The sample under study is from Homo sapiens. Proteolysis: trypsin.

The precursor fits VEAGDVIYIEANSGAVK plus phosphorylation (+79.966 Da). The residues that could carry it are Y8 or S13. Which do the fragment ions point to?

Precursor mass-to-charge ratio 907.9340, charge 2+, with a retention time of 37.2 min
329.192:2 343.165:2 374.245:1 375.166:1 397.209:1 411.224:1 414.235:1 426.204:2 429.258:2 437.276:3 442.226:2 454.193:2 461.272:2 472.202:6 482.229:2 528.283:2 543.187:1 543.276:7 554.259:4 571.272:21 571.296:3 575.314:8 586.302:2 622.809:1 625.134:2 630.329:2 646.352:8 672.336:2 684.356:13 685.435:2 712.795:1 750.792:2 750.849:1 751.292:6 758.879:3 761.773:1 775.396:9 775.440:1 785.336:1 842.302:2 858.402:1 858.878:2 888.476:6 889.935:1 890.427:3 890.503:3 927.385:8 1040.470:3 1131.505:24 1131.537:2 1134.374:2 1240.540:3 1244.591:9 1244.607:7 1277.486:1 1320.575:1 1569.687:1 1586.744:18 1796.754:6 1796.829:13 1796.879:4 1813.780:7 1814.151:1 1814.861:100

Position of the modification: Y8. Written out: VEAGDVIY[Phospho]IEANSGAVK. The ions y6+ at 575.314, y7+ at 646.352 and y8+ at 775.396 fit Y8 and not S13.

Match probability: 0.99
What each peak is: 1814.86 prec+; 1131.51 y10+; 571.27 b6+; 1586.74 y15+; 684.36 b7+; 775.40 y8+; 1244.59 y11+; 575.31 y6+; 646.35 y7+; 927.39 b8+; 543.28 a6+; 472.20 b5+; 888.48 y9+; 1040.47 b9+; 1240.54 b11+; 672.34 y12++; 454.19 b5-H2O+; 461.27 y5+; 1569.69 b15+; 622.81 y11++; 858.40 y16++; 374.25 y4+